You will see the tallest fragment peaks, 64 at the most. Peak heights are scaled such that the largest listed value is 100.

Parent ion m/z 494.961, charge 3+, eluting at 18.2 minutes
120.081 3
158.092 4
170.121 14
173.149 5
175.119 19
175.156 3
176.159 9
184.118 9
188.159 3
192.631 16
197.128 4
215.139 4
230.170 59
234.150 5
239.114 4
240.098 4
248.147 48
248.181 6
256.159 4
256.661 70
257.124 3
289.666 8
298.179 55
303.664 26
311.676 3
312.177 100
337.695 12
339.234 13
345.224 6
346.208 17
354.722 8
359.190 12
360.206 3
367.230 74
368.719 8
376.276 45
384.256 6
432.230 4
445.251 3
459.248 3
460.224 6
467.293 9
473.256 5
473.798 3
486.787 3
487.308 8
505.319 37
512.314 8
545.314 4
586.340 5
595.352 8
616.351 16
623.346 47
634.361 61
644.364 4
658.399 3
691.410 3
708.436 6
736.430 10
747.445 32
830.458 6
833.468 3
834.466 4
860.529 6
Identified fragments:
184.118: b1 2+
230.170: tag ion
248.147: b2 2+
257.124: internal QQ
303.664: b3-NH3 2+
312.177: b3 2+
339.234: a1
360.206: b4-NH3 2+
367.230: b1
368.719: b4 2+
376.276: y1
467.293: a2
487.308: y2-H2O
505.319: y2
595.352: a3
616.351: y3-H2O
623.346: b3
634.361: y3
708.436: a4
736.430: b4
747.445: y4
860.529: y5
Suggested sequence: (+229.16)-HQQLLEEK(+229.16)
Probability correct: 99%
Not ruled out: n/a
Modifications: a TMT 6/10/11-plex tag on the N-terminus and a TMT 6/10/11-plex tag on K8 | Calculated monoisotopic mass: 1481.8608 Da | Intensity explained: 63% | Bond coverage: 7 of 7 | Protein: Myosin-10 (Myh10, Q9JLT0) | Taxon: Rattus norvegicus | Precursor neutral mass: 1481.861 Da | Order taken from the database: none

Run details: The specimen is from Rattus norvegicus. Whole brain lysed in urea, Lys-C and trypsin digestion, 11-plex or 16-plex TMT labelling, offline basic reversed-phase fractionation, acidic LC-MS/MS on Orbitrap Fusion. Sample details: material: whole brain. Protease used: trypsin. Run on Orbitrap Fusion, fragmented with HCD.